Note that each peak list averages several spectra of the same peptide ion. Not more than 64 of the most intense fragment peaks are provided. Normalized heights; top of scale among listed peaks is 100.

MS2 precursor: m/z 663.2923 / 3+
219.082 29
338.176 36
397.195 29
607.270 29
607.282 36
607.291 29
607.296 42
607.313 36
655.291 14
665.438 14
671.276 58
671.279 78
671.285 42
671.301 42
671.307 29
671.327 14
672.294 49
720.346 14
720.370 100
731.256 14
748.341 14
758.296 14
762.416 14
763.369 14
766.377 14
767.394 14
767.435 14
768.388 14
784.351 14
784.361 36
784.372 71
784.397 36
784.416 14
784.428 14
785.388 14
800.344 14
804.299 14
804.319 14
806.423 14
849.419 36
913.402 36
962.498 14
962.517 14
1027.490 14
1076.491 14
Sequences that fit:
  EGIDMEEGTLEIGM(ox)EYR: fairly confident
Modified residues: oxidation on M14 | Explained intensity: 29% | Bonds covered: 5 of 16
Fragment assignments: 338.176 [y2], 671.279 [y5], 784.361 [y6], 913.402 [y7], 804.299 [b7], 607.282 [y5-CH4SO], 720.370 [y6-CH4SO], 962.498 [y8-CH4SO]

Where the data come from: Taxon: Zea mays. MS2 fragmentation method: CID.